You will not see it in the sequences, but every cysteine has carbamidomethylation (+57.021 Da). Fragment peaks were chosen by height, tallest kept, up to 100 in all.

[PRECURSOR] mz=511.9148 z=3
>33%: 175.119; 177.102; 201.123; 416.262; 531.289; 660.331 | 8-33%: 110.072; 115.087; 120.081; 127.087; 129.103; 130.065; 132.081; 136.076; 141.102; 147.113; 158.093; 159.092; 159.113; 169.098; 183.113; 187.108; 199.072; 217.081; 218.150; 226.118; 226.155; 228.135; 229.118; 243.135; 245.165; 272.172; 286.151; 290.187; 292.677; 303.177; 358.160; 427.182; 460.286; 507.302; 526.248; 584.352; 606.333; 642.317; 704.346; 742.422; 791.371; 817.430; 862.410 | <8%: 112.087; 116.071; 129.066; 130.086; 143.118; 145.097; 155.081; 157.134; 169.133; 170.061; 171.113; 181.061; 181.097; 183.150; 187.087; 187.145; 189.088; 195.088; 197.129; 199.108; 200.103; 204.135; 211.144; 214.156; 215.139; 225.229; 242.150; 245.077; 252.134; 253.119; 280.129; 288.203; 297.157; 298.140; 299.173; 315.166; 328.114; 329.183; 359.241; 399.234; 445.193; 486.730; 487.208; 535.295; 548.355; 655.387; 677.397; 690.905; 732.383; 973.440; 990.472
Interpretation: DLESVQAMEDLQR, 0.99
Molecular formula: C62H104N18O25S
Precursor mass error: +5.5 ppm
Explained intensity: 40%
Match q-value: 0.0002
Interpreted peaks: 175.12 [y1] | 303.18 [y2] | 416.26 [y3] | 531.29 [y4] | 660.33 [y5] | 791.37 [y6] | 862.41 [y7] | 990.47 [y8] | 229.12 [b2] | 358.16 [b3] | 445.19 [b4] | 158.09 [y1-NH3] | 286.15 [y2-NH3] | 399.23 [y3-NH3] | 642.32 [y5-H2O] | 973.44 [y8-NH3] | 486.73 [y8-H2O 2+] | 427.18 [b4-H2O] | 526.25 [b5-H2O] | 201.12 [a2] | 297.16 [int SVQ-H2O] | 299.17 [int VQA] | 315.17 [int SVQ] | 112.09 [imm. R-NH3]
Likely interfering peptide: GHLGGLAWSAPQAIR [z=3] - 195.09 [b2] | 288.20 [y2] | 359.24 [y3] | 535.30 [b6] | 584.35 [y5] | 606.33 [b7] | 655.39 [y6] | 742.42 [y7]

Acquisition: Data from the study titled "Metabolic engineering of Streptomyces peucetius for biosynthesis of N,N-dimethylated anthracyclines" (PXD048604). Taxonomy: Streptomyces peucetius subsp. caesius. Proteins were digested with trypsin. Fragment spectra were generated by HCD and measured on Q Exactive HF.